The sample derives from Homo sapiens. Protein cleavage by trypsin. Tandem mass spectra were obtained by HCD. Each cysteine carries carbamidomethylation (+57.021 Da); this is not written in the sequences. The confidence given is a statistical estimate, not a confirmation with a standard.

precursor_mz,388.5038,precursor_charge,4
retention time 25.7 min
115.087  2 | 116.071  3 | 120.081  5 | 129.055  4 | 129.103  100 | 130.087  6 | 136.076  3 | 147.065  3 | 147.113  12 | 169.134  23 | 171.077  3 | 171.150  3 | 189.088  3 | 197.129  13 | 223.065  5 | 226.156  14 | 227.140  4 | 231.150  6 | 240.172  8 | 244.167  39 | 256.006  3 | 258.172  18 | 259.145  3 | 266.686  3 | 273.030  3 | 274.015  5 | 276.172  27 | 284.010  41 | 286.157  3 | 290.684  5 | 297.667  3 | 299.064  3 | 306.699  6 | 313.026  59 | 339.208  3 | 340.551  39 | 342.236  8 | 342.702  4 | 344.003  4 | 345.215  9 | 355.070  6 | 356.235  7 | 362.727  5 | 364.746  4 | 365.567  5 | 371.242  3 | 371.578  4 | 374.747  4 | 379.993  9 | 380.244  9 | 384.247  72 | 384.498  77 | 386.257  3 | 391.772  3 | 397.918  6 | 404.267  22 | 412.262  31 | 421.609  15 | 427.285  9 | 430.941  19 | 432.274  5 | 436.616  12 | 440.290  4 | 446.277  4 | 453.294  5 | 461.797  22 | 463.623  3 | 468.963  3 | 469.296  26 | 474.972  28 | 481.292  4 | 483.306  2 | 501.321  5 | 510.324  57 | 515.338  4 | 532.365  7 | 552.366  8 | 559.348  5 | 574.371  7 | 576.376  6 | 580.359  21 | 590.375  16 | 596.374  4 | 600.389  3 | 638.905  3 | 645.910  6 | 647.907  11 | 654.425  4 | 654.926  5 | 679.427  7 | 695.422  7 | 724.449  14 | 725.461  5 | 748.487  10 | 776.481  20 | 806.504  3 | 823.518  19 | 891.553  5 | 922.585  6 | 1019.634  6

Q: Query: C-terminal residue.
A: Lysine (K).

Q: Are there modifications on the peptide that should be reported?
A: No.

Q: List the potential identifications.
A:
- KKFKPVVQRPVPK | near certain

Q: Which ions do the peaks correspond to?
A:
129.103  b(2)^2
384.498  precursor-NH3^4+i
384.247  precursor-NH3^4
510.324  y(9)^2
340.551  y(9)^3
244.167  y(2)
412.262  y(7)^2
474.972  y(12)^3
276.172  int(KF)
169.134  int(PV-CO)
461.797  y(8)^2
404.267  b(3)
580.359  int(PVVQR)
823.518  y(7)
258.172  b(4)-NH3^2
226.156  y(2)-H2O
724.449  y(6)
197.129  int(PV)
436.616  b(11)^3
147.113  y(1)
647.907  y(11)^2
240.172  b(2)-NH3
532.365  b(4)
574.371  y(10)^2
356.235  b(6)-NH3^2
130.087  y(1)-NH3
922.585  y(8)
645.910  b(11)-NH3^2
1019.634  y(9)
306.699  b(5)-NH3^2
362.727  y(6)^2
120.081  F immonium
654.926  b(11)^2+i
501.321  int(KFKP)
432.274  y(11)^3
481.292  int(VQRP)
596.374  b(10)-NH3^2
654.425  b(11)^2
364.746  b(6)^2
515.338  b(4)-NH3
440.290  y(4)
371.578  b(9)^3+i
227.140  y(2)-NH3
371.242  b(9)^3
386.257  b(3)-H2O
266.686  b(4)^2
468.963  b(12)^3
483.306  int(VVQR)

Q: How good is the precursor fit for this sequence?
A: The mass error is +2.6 ppm, as the calculated m/z is 388.5028.

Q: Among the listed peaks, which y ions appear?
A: y1, y2, y4, y6, y7, y8, y9, y10, y11 and y12.

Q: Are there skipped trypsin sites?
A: Yes, 2; the enzyme did not cut after K1 and K2.